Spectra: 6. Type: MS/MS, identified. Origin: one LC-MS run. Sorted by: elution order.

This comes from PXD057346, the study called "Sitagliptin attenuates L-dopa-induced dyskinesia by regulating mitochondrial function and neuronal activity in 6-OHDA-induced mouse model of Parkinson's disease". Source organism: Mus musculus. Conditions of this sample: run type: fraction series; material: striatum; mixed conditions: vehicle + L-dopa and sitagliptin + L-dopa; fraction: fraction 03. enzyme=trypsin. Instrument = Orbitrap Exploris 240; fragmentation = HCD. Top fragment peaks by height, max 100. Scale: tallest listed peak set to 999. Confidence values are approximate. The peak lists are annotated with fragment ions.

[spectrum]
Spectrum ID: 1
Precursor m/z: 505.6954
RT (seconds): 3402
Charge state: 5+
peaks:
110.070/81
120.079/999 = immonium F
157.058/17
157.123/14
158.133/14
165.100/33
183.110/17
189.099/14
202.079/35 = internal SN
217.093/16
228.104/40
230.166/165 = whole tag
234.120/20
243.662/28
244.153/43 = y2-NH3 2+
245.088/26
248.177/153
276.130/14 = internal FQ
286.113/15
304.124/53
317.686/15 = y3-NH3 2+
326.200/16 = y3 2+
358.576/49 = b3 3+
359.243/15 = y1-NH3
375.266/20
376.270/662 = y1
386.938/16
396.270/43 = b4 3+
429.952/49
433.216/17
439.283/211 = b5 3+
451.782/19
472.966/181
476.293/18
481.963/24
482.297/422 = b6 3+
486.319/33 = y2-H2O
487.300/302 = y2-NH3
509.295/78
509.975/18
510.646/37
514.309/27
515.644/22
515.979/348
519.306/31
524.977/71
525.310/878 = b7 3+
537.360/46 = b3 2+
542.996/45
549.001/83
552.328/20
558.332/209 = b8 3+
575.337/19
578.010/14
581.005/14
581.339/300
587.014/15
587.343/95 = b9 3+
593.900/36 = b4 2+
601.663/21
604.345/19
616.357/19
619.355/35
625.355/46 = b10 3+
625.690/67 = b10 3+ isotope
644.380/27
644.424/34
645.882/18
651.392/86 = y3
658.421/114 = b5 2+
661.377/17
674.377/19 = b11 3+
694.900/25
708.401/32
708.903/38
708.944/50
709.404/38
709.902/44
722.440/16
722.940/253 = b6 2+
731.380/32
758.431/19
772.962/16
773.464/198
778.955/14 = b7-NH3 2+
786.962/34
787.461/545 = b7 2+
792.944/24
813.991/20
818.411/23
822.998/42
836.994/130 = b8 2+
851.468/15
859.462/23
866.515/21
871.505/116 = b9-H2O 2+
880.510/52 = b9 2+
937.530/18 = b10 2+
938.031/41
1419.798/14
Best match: (tmt)-K(tmt)K(tmt)ELEEEVSNFQK(tmt)
Estimated confidence: high, 99%
Modified residues: a TMT 6/10/11-plex tag on the N-terminus, a TMT 6/10/11-plex tag on K1, a TMT 6/10/11-plex tag on K2 and a TMT 6/10/11-plex tag on K13
Calculated monoisotopic mass: 2523.4720 Da

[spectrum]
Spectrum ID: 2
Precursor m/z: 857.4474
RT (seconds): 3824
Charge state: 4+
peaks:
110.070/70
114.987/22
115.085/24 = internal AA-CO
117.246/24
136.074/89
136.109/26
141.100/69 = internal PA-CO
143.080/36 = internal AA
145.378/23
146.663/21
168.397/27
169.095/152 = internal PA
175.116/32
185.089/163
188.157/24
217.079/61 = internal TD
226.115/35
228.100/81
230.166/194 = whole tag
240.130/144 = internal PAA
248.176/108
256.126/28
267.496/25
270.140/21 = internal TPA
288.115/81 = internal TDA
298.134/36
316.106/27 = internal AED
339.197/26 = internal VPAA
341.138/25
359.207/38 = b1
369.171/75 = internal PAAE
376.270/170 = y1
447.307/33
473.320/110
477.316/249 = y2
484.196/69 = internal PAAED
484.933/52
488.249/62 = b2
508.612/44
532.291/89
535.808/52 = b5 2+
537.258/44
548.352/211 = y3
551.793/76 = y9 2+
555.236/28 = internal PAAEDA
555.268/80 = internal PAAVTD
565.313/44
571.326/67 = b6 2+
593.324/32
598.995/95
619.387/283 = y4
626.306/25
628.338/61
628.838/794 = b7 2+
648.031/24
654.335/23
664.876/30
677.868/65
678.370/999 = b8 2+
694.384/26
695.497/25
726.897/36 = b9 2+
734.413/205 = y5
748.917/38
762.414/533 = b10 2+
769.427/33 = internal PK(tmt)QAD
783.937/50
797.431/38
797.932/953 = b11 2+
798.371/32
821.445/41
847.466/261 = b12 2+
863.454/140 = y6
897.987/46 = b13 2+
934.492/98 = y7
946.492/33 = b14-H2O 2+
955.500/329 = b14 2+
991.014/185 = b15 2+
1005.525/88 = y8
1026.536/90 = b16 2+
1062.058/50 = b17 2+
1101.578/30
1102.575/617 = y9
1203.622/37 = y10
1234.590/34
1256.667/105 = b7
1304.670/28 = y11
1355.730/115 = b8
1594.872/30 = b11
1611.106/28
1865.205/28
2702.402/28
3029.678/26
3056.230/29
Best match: (tmt)-EEPK(tmt)QADVPAAVTDAAATTPAAEDAATK(tmt)
Estimated confidence: high, 99%
Modified residues: a TMT 6/10/11-plex tag on the N-terminus, a TMT 6/10/11-plex tag on K4 and a TMT 6/10/11-plex tag on K28
Calculated monoisotopic mass: 3425.8134 Da

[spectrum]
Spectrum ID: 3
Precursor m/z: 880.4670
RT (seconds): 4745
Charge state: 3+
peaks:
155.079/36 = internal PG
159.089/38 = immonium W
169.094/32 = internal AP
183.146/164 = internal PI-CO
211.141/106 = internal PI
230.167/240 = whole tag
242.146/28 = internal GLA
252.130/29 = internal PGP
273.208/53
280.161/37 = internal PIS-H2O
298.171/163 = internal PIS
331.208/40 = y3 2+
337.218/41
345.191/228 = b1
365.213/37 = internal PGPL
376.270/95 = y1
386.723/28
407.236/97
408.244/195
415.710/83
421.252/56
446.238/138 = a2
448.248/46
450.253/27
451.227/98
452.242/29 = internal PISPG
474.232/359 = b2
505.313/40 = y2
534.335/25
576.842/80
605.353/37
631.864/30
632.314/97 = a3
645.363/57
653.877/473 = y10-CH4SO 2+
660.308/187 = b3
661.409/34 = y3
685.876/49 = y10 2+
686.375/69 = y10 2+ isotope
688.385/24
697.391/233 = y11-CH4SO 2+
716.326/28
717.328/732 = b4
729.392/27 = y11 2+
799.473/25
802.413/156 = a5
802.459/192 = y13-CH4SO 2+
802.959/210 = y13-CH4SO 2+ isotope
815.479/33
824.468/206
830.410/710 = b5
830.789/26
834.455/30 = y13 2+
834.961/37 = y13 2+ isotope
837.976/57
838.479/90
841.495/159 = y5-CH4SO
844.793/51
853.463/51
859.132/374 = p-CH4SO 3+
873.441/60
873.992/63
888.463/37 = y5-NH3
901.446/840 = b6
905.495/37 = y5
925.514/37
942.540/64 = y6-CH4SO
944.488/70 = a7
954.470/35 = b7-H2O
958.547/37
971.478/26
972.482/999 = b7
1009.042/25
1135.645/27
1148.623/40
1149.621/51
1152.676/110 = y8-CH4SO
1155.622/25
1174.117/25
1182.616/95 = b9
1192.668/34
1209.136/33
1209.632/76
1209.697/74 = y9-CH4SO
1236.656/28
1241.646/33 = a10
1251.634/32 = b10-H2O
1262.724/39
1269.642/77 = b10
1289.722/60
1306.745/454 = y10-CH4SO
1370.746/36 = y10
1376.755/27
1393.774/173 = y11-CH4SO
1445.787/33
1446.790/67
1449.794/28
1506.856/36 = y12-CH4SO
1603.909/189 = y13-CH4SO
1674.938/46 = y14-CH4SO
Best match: (tmt)-DEWGLAAPISPGPLTPM(ox)REK(tmt)
Estimated confidence: high, 99%
Modified residues: a TMT 6/10/11-plex tag on the N-terminus, oxidation on M17 and a TMT 6/10/11-plex tag on K20
Calculated monoisotopic mass: 2638.4195 Da

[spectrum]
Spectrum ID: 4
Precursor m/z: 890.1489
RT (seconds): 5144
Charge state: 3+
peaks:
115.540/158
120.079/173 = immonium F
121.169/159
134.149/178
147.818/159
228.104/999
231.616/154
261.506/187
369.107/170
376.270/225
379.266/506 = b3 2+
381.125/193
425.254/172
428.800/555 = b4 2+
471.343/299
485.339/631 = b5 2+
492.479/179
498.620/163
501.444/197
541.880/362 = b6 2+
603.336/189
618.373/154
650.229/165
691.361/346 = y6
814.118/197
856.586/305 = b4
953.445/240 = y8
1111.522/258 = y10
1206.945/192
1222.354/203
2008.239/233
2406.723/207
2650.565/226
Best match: (tmt)-K(tmt)VAVLLMDTQGTFDSQSTLR
Estimated confidence: fairly high, 90%
Modified residues: a TMT 6/10/11-plex tag on the N-terminus and a TMT 6/10/11-plex tag on K1
Calculated monoisotopic mass: 2667.4671 Da

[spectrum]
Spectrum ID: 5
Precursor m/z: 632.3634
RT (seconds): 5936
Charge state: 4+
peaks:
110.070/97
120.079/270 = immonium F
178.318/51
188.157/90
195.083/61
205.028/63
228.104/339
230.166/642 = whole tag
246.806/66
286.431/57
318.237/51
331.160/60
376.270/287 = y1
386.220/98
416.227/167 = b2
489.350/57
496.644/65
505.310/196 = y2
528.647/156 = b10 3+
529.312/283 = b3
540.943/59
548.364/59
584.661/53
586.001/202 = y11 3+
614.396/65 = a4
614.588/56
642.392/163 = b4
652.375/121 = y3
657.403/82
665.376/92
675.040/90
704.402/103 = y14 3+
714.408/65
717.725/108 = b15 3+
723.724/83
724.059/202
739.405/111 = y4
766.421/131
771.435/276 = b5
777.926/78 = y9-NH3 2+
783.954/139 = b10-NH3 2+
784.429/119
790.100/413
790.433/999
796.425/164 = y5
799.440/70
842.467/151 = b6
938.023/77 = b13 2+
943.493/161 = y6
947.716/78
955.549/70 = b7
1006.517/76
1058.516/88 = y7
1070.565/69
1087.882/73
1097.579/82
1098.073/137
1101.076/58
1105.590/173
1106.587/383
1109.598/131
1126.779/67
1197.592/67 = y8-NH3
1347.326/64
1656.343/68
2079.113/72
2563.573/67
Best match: (tmt)-GELLEAIK(tmt)RDFGSFEK(tmt)
Estimated confidence: fairly high, 90%
Modified residues: a TMT 6/10/11-plex tag on the N-terminus, a TMT 6/10/11-plex tag on K8 and a TMT 6/10/11-plex tag on K16
Calculated monoisotopic mass: 2525.4462 Da

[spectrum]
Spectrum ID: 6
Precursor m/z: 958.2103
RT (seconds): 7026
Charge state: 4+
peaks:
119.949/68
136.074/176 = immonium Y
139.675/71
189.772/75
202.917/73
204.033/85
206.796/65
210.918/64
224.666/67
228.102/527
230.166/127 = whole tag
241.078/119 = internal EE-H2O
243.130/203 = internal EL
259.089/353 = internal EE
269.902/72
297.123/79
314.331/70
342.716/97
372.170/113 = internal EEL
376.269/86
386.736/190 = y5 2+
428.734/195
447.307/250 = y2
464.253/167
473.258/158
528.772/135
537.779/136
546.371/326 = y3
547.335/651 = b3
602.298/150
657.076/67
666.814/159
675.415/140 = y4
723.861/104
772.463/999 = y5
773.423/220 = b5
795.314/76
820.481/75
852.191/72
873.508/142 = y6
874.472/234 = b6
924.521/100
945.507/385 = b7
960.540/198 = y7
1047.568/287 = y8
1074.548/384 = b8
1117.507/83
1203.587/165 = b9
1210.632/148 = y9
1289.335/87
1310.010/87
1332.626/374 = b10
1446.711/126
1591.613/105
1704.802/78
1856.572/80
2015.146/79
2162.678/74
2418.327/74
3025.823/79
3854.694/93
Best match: (tmt)-IGFPETAEEELEEIASENSDSIYSSTPEVK(tmt)A
Estimated confidence: fairly high, 90%
Modified residues: a TMT 6/10/11-plex tag on the N-terminus and a TMT 6/10/11-plex tag on K30
Calculated monoisotopic mass: 3828.8723 Da